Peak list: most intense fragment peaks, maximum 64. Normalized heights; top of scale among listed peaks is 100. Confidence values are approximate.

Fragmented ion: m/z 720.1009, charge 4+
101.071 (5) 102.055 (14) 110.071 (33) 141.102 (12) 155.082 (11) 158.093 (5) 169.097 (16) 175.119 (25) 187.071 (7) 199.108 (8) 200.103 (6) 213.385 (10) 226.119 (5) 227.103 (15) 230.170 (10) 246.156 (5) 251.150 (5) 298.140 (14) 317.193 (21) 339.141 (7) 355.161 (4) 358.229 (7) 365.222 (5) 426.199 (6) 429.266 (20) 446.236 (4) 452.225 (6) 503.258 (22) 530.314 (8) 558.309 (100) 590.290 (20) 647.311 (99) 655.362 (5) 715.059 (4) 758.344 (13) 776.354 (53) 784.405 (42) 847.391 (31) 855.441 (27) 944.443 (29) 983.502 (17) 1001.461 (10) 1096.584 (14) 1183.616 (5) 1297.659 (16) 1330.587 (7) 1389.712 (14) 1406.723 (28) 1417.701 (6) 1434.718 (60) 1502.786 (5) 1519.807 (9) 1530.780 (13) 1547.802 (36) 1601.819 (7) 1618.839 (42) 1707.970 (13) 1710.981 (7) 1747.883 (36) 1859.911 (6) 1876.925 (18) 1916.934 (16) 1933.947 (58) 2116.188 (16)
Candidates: {"(+229.16)-GAAEPEAQLSNHLAEEGPAEGSGEAAR": "99%"}
Theoretical neutral mass: 2876.3739 Da
Bond coverage: 25 of 26
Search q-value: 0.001
Protein: Chloride intracellular channel protein 6 (CLIC6, Q96NY7)
Residues: 405-431
Organism: Homo sapiens
Labelled peaks:
175.119 y1 +R
246.156 y2 +A
317.193 y3 +A
446.236 y4 +E
503.258 y5 +G
590.290 y6 +S
647.311 y7 +G
776.354 y8 +E
847.391 y9 +A
944.443 y10 +P
1001.461 y11 +G
1330.587 y14 +AEE
358.229 b2 +(+229.16)-GA
429.266 b3 +A
558.309 b4 +E
655.362 b5 +P
784.405 b6 +E
855.441 b7 +A
983.502 b8 +Q
1096.584 b9 +L
1183.616 b10 +S
1297.659 b11 +N
1434.718 b12 +H
1547.802 b13 +L
1618.839 b14 +A
1747.883 b15 +E
1876.925 b16 +E
1933.947 b17 +G
158.093 y1-NH3
758.344 y8-H2O
1417.701 b12-NH3
1530.780 b13-NH3
1601.819 b14-NH3
1859.911 b16-NH3
1916.934 b17-NH3
530.314 a4
1406.723 a12
1519.807 a13
141.102 int. PA-CO
155.082 int. GP
169.097 int. PA
187.071 int. EG
199.108 int. EP-CO
200.103 int. AQ
226.119 int. GPA
227.103 int. EP
251.150 int. HL
298.140 int. AEP
339.141 int. SNH
355.161 int. EGPA
426.199 int. PEAQ
452.225 int. LSNH
101.071 immonium Q
102.055 immonium E
110.071 immonium H
230.170 intact tag

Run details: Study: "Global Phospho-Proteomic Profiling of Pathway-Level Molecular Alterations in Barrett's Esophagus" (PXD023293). The sample comes from Homo sapiens. The sample: material: esophageal biopsy; multiplexed: Barrett's esophagus, paired adjacent normal and non-Barrett's control biopsies. The proteins underwent trypsin digestion. Spectra were acquired on Q Exactive HF-X. The peak lists were processed by MaxQuant, which moves fragments of known charge to their 1+ m/z.